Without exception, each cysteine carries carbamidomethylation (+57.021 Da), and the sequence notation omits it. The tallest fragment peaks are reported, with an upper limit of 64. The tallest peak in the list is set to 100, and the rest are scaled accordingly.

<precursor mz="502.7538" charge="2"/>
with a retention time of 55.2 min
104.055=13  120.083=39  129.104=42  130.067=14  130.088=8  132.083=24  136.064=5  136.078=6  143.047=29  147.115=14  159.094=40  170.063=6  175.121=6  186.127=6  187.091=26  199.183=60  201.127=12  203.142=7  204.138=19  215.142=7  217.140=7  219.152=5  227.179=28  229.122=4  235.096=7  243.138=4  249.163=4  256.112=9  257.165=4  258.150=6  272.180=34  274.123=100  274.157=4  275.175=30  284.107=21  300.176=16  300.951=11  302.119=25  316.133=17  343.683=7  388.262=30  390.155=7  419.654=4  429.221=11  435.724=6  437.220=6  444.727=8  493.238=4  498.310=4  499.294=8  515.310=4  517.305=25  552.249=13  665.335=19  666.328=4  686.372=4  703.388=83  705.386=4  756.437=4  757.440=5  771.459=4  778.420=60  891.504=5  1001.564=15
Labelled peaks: 147.115 (y1); 204.138 (y2); 275.175 (y3); 388.262 (y4); 517.305 (y5); 703.388 (y6); 302.119 (b2); 129.104 (y1-H2O); 130.088 (y1-NH3); 186.127 (y2-H2O); 257.165 (y3-H2O); 258.150 (y3-NH3); 499.294 (y5-H2O); 343.683 (y6-NH3++); 284.107 (b2-H2O); 274.123 (a2); 429.221 (int WEL); 159.094 (imm. W)
Peptide call: DWWELAGK
Certainty: high
Could also be: none close
Matched intensity: 45%
Bonds covered: 6 of 7
Protein: DUF2479 domain-containing protein (CNY62_01450, A0A1D2KT36)
Residues: 434-441
Species: Brochothrix thermosphacta
Precursor neutral mass: 1003.493 Da

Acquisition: The digestion used trypsin. Acquisition details: instrument Q Exactive HF-X, fragmentation HCD.